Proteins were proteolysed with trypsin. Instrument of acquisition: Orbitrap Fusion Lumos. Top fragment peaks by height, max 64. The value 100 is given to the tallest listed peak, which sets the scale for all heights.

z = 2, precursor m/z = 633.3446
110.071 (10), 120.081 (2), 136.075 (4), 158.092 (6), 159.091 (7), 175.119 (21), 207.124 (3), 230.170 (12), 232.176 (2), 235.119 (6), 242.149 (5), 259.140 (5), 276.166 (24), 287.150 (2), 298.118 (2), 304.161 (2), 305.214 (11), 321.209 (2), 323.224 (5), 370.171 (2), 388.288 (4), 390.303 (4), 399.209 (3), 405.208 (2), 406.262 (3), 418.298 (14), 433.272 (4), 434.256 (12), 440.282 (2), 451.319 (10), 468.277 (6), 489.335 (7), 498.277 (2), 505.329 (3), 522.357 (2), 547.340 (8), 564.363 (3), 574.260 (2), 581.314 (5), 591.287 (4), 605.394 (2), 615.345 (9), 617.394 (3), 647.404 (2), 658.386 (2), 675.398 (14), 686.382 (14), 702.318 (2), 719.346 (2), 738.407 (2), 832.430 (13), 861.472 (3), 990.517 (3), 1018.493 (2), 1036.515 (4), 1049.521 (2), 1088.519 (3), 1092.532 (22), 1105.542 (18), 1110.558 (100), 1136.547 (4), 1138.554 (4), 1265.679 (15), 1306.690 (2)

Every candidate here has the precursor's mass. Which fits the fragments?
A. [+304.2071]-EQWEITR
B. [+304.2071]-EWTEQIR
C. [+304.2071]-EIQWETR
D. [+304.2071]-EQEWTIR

The peptide is [+304.2071]-EIQWETR (C). b and y ions that find a matching peak: 5 for A, 3 for B, 11 for C and 3 for D.

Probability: 0.99
Assignments: {"y1": 175.119, "y2": 276.166, "y3": 405.208, "y4": 591.287, "y5": 719.346, "y6": 832.430, "b1": 434.256, "b2": 547.340, "b3": 675.398, "b4": 861.472, "b5": 990.517, "y1-NH3": 158.092, "y2-NH3": 259.140, "y4-NH3": 574.260, "y5-NH3": 702.318, "a1": 406.262, "a3": 647.404, "precursor": 1265.679, "imm W": 159.091, "intact tag": 305.214}